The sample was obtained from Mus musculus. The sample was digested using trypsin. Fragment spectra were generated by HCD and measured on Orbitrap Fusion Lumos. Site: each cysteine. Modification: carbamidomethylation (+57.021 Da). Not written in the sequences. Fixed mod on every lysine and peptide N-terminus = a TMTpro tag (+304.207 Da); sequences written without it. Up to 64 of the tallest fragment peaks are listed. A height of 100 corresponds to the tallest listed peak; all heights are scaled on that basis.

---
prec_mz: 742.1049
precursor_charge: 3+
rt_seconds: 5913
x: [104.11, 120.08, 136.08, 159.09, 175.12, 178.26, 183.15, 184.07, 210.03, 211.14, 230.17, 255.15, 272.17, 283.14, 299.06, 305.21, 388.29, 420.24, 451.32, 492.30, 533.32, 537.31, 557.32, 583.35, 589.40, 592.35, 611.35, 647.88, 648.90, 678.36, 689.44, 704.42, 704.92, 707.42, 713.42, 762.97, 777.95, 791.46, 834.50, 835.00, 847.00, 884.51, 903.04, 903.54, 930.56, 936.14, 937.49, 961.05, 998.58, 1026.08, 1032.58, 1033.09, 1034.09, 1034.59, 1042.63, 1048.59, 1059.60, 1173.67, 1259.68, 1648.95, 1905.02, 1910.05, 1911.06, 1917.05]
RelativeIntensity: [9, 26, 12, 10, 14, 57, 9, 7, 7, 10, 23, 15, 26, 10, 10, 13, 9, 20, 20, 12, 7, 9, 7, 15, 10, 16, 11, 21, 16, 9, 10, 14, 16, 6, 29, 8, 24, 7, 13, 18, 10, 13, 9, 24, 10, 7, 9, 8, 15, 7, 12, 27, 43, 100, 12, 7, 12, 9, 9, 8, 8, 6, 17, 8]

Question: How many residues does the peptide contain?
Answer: 13 amino acid residues.

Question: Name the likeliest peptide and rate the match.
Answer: DIKAEELFLWVPR (0.99)

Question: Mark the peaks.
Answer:
* 120.08 = imm(F)
* 159.09 = imm(W)
* 175.12 = y1
* 255.15 = y2-17
* 272.17 = y2
* 305.21 = cleaved tag
* 420.24 = b1
* 533.32 = b2
* 557.32 = y4
* 647.88 = b6^2
* 704.42 = b7^2
* 704.92 = b7^2 13C
* 777.95 = b8^2
* 834.50 = b9^2
* 835.00 = b9^2 13C
* 903.04 = y12^2
* 930.56 = y7
* 1059.60 = y8
* 1259.68 = y10

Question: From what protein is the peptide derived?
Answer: Actin-histidine N-methyltransferase (Setd3, Q91WC0), residues 113 to 125.

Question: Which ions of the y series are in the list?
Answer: y1, y2, y4, y7, y8, y10 and y12.